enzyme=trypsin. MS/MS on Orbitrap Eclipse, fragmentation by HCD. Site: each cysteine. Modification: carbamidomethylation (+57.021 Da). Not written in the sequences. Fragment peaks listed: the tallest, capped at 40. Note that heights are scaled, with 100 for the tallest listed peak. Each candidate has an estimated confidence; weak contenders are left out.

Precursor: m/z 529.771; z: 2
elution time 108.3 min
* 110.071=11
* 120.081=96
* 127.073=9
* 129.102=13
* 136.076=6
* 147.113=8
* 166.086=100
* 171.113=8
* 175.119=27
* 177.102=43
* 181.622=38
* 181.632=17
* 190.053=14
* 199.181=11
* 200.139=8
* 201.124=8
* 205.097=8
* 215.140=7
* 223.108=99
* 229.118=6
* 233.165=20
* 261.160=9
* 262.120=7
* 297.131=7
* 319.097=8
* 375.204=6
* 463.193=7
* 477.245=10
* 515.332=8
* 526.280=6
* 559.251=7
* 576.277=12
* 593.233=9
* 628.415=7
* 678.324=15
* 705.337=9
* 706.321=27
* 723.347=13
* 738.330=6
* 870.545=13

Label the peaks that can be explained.
| m/z | ion |
|---|---|
| 166.086 | y1 |
| 223.108 | y2 |
| 261.160 | b2 |
| 375.204 | b3 |
| 576.277 | b6 |
| 723.347 | b7 |
| 205.097 | y2-H2O |
| 559.251 | b6-NH3 |
| 705.337 | b7-H2O |
| 706.321 | b7-NH3 |
| 233.165 | a2 |
| 171.113 | internal IG |
| 262.120 | internal GGF |
| 120.081 | F immonium |

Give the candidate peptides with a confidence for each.
FLNSGGFIGF (99%)

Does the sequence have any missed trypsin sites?
None.

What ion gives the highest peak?
The ion observed at m/z 166.086 is y1. It represents the last residue (F), charge 1+.

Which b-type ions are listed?
b2, b3, b6 and b7.

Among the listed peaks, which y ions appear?
y1 and y2.